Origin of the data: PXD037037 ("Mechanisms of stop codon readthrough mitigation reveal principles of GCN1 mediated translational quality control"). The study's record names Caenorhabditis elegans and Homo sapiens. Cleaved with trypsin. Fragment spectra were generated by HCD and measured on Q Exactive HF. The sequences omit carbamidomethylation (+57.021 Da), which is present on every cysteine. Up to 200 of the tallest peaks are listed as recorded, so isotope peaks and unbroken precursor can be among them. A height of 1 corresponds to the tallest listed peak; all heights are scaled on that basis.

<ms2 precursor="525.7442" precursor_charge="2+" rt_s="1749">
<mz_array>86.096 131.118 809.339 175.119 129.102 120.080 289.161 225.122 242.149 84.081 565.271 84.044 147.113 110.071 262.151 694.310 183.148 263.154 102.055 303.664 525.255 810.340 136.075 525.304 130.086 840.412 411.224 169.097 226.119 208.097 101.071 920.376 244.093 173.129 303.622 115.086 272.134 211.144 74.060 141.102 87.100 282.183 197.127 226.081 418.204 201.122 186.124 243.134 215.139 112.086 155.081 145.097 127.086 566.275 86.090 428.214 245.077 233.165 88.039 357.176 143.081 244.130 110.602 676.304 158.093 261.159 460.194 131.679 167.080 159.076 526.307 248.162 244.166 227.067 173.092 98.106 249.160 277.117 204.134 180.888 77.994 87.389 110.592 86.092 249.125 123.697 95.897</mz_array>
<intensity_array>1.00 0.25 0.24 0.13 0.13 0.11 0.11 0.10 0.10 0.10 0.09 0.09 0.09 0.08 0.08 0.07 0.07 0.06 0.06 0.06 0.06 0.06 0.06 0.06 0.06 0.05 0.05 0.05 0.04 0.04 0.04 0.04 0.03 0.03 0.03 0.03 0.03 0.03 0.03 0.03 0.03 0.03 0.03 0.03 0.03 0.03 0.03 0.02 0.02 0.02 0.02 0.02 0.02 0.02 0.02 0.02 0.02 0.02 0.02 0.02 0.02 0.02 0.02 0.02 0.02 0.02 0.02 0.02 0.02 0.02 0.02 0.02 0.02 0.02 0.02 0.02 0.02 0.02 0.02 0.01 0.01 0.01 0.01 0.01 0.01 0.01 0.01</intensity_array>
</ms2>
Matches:
  LQDEFENR, 0.99
Formula: C44H67N13O17
Error: -3.7 ppm
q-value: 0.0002
From protein: Eukaryotic translation initiation factor 4 gamma 2 (EIF4G2, P78344)
Residues: 171-178
Taxon: Homo sapiens
Neutral mass: 1049.474 Da
Labelled peaks: 175.119 (y1); 289.161 (y2); 418.204 (y3); 565.271 (y4); 694.310 (y5); 809.339 (y6); 242.149 (b2); 357.176 (b3); 158.093 (y1-NH3); 272.134 (y2-NH3); 676.304 (y5-H2O); 920.376 (y7-NH3); 460.194 (y7-H2O++); 225.122 (b2-NH3); 227.067 (int(DE-H2O)); 244.093 (int(QD)); 245.077 (int(DE)); 277.117 (int(EF)); 84.044 (Imm-E-H2O); 86.096 (Imm-L/I); 88.039 (Imm-D); 101.071 (Imm-Q); 102.055 (Imm-E); 112.086 (Imm-R-NH3); 120.080 (Imm-F); 87.100 (Imm-L/I 13C); 566.275 (y4 13C); 810.340 (y6 13C)